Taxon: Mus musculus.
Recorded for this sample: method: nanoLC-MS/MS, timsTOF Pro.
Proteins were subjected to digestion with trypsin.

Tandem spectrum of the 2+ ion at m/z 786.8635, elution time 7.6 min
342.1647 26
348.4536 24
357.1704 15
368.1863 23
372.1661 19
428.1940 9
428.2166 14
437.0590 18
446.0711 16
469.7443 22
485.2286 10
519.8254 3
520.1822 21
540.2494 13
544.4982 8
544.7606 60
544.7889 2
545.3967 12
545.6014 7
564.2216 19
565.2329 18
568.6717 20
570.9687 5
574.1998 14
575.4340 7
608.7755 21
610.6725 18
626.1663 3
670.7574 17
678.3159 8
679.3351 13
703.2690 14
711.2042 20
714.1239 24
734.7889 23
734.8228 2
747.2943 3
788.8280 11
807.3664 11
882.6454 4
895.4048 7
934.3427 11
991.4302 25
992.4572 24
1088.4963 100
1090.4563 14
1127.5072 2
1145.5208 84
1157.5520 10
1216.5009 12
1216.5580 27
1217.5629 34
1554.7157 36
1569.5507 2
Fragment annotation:
y10	1088.4963
y11	1145.5208
y10^2+	544.7606
y12 13C	1217.5629
y12	1216.5580
y9	991.4302
b10	992.4572
y12^2+	608.7755
b3	357.1704
b4	428.2166
b7	679.3351
b5	485.2286
y6	678.3159
b9	895.4048
y11-H2O	1127.5072
Putative IDs:
* (cam)-GEIAGPPDTPYEGGR (prob. 0.65)
* GE(cam)IAGPPDTPYEGGR (prob. 0.05)
* another sequence or form (prob. 0.30)